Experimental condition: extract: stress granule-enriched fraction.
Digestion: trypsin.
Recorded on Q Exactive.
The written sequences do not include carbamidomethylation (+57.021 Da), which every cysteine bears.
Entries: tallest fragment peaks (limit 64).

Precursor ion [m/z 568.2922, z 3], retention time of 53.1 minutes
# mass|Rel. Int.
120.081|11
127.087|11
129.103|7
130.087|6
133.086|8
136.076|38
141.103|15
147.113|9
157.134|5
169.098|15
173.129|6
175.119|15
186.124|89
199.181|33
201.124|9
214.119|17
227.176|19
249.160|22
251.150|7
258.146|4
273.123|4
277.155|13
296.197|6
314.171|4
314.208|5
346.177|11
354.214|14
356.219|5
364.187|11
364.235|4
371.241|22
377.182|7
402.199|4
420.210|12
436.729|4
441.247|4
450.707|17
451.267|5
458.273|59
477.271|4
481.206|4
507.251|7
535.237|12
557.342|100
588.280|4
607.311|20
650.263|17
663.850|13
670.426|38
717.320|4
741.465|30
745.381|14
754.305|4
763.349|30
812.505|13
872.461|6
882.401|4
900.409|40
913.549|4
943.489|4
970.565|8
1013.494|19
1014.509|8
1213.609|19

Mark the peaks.
y1+ +K (147.11); y4+ +GSE (420.21); y5+ +D (535.24); y6+ +D (650.26); y7+ +L (763.35); y8+ +H (900.41); y8++ (450.71); y9+ +L (1013.49); y9++ (507.25); y11+ +SL (1213.61); y11++ (607.31); y12++ +L (663.85); y13++ +Y (745.38); b2+ +NV (214.12); b3+ +Y (377.18); y1-H2O+ (129.10); y1-NH3+ (130.09); y2-H2O+ (258.15); y4-H2O+ (402.20); y8-H2O+ (882.40); a2+ (186.12); int. LS-CO (173.13); int. LS (201.12); int. YL-CO (249.16); int. LH (251.15); int. YL (277.16); int. LSL-H2O (296.20); int. LSL (314.21); int. YLS-H2O (346.18); int. YLS (364.19); int. LLH (364.24); int. SLLH (451.27); int. YLSL (477.27); int. HLDD (481.21); immonium Y (136.08)

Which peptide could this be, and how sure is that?
NVYLSLLHLDDGSEK (99%)
Likely interfering peptide: LLEAFGTGTAAIVSPVR (3+, m/z 567.99): y1+ (175.12); b2+ (227.18); b3+ (356.22); y3+ (371.24); y4+ (458.27); y5+ (557.34); y6+ (670.43); y7+ (741.47); y8+ (812.51); y9+ (913.55); y10+ (970.57)